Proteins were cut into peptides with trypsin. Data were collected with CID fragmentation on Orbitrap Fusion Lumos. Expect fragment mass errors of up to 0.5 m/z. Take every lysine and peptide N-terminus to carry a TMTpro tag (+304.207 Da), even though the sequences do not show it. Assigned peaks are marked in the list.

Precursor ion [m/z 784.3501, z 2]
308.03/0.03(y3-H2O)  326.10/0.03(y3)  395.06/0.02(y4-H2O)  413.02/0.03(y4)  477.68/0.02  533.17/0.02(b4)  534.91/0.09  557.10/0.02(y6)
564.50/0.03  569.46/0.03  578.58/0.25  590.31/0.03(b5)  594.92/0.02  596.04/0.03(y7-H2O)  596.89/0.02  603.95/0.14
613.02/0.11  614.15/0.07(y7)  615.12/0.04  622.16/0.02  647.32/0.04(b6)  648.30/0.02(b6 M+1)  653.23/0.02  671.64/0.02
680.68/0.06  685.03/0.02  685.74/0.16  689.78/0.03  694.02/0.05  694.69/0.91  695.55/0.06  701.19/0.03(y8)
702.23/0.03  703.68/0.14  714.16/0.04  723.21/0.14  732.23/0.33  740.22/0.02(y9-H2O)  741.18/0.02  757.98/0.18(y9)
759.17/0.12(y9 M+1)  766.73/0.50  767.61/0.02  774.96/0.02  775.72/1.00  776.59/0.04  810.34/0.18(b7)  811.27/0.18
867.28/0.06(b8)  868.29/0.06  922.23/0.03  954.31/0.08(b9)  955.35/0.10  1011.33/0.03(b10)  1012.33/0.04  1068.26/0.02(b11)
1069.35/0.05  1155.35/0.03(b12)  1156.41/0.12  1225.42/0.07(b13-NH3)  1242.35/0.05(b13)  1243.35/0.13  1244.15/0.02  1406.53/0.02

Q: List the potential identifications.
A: GGGGGGYGSGGSSYGS (99%)

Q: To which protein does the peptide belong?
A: Keratin, type II cytoskeletal 1 (KRT1, P04264), residues 519 to 534.

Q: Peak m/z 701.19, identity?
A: m/z 701.19 is identified as y8, representing the last 8 residues (SGGSSYGS), charge 1+.

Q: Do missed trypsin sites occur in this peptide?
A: No, none.